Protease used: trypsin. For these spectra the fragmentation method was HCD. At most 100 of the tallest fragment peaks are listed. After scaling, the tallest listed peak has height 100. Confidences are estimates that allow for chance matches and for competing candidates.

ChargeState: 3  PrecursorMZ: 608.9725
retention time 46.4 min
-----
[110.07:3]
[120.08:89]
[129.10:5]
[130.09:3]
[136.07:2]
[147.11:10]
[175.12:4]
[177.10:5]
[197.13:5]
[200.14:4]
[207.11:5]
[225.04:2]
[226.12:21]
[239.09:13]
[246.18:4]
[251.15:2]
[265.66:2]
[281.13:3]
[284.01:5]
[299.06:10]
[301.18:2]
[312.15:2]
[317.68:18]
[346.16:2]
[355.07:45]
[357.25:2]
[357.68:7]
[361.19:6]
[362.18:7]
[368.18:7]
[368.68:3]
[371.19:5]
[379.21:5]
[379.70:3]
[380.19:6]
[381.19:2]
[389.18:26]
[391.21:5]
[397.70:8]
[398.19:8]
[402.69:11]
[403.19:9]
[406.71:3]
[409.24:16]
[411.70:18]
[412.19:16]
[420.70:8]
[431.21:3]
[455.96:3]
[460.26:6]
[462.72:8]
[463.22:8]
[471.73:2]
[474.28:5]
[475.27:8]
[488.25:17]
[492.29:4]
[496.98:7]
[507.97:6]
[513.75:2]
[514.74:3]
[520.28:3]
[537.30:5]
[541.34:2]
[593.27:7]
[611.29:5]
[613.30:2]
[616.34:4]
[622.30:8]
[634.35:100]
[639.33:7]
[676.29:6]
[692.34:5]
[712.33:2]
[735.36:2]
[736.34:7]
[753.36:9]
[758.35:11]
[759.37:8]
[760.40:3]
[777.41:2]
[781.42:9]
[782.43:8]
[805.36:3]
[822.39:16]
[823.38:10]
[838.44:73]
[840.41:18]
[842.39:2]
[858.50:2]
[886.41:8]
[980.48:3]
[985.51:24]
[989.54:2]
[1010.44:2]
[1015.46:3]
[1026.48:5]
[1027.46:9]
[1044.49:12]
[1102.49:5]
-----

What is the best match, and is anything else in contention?
QIHLM(ox)NSFGFPQYVK, 99%

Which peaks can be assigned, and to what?
634.35,y(5)
120.08,imm. F
838.44,y(7)
389.18,PQY internal
985.51,y(8)
226.12,PQ internal
317.68,y(5)^2
411.70,b(7)-H2O^2
488.25,PQYV internal
412.19,b(7)-NH3^2
409.24,y(3)
822.39,b(7)-H2O
1044.49,b(9)
823.38,b(7)-NH3
147.11,y(1)
781.42,y(6)
1027.46,b(9)-NH3
420.70,b(7)^2
622.30,b(5)-NH3
475.27,b(4)-NH3
368.18,b(6)-H2O^2
736.34,b(6)-NH3
362.18,b(3)-NH3
639.33,b(5)
361.19,b(3)-H2O
129.10,y(1)-H2O
474.28,b(4)-H2O
391.21,y(6)^2
537.30,y(4)
379.21,b(3)
1026.48,b(9)-H2O
492.29,b(4)
246.18,y(2)
110.07,imm. H
368.68,b(6)-NH3^2
130.09,y(1)-NH3
520.28,y(4)-NH3
735.36,b(6)-H2O
251.15,IH internal
136.07,imm. Y
513.75,b(9)-H2O^2